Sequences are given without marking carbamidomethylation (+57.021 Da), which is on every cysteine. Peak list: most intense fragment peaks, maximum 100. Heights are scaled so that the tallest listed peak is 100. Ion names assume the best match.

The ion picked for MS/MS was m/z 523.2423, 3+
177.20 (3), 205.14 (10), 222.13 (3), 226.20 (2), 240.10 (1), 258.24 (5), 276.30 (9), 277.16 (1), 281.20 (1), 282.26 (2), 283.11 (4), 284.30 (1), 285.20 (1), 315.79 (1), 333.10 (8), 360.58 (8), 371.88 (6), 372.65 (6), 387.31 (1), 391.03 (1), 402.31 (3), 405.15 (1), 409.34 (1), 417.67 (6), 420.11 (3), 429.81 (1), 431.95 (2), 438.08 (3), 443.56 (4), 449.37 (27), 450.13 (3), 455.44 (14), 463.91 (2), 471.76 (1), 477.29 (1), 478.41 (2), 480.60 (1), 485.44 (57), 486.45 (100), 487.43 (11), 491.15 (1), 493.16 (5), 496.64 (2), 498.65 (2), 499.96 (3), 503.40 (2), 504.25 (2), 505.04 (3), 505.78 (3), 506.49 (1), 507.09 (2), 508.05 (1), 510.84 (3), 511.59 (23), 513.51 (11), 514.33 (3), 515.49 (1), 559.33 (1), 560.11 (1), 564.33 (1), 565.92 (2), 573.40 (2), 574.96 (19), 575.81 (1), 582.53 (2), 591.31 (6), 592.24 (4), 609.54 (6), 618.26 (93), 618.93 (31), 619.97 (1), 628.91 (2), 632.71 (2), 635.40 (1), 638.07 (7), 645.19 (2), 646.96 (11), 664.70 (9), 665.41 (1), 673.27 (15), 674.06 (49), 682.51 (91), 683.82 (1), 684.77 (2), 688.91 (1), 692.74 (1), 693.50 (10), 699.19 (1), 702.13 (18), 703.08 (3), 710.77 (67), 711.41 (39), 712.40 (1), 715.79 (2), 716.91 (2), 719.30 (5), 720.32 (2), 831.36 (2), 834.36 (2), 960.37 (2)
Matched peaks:
a2	177.20
b2	205.14
y2-H2O	258.24
y2	276.30
b3	333.10
b4-H2O	402.31
y7²⁺	417.67
b4	420.11
y12-H2O³⁺	449.37
y12³⁺	455.44
b5-NH3	504.25
y10²⁺	574.96
y5	591.31
y11²⁺	618.26
b12²⁺	646.96
y12-H2O²⁺	673.27
y12²⁺	682.51
y13²⁺	710.77
y6	719.30
y6 M+1	720.32
b8-H2O	831.36
y7	834.36
Matches:
#1 FGQSTNVDKGEEEK (secure, 99%)
Modifications: none
Elemental formula: C65H102N18O27
Intensity explained: 44%
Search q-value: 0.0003
Order not fixed by the main ion series: T5-V7, G10-E12, E13-K14

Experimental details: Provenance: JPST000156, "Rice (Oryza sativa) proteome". Organism(s): Oryza sativa. Sample details: material: undifferentiated cultured cells; extract: tryptic digest; fraction: IEF fraction 1. The digestion used trypsin. Mass spectrometer: LTQ Orbitrap. Fragment tolerance: 0.5 m/z.